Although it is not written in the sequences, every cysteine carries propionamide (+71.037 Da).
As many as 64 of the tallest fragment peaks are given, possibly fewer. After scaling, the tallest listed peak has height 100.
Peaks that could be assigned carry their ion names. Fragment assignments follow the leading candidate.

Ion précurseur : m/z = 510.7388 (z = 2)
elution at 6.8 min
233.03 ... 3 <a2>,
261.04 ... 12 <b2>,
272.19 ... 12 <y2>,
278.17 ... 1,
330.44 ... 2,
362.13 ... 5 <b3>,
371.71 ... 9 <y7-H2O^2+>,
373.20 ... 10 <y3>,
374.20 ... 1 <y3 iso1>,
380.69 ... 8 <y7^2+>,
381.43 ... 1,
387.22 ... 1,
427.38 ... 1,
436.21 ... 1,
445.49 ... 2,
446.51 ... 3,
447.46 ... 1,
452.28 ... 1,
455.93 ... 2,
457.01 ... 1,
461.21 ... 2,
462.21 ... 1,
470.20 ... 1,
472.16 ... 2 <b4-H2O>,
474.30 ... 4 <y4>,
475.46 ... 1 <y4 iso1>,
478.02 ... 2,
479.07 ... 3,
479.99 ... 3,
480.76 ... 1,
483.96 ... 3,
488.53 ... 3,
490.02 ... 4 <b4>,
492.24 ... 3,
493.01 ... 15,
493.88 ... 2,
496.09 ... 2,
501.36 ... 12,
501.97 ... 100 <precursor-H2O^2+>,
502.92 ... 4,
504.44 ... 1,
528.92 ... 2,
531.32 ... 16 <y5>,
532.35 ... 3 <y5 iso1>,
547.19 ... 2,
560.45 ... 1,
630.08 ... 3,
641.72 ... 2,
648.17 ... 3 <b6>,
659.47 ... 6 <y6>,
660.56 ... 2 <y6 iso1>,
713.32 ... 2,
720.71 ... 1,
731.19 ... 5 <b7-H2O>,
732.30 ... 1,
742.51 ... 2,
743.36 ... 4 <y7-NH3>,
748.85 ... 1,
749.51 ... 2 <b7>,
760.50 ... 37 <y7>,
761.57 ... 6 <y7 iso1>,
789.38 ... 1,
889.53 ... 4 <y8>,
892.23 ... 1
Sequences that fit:
1. METQGTTPR	confident
Formula: C40H69N13O16S | Calculated monoisotopic mass: 1019.4706 Da | Backbone bonds with an ion: 7 of 8 | Species: Eubacterium maltosivorans | Neutral mass: 1019.463 Da | Order not shown by the fragments: P8-R9

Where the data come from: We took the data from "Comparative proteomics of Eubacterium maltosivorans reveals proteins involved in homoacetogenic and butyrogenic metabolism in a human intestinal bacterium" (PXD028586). Sample species: Eubacterium maltosivorans. Eubacterium maltosivorans, a human intestinal acetogen, was grown on lactate plus acetate, on H2/CO2, or on glucose to find proteins involved in lactate use and in the Wood-Ljungdahl pathway. Cell proteomes from each growth condition (three biological replicates each) were compared. Sample details: material: cells; time: late exponential phase. The digestion used trypsin. The instrument in this experiment was LTQ Orbitrap; ions were fragmented by CID. Fragment m/z values are accurate only to about 0.5.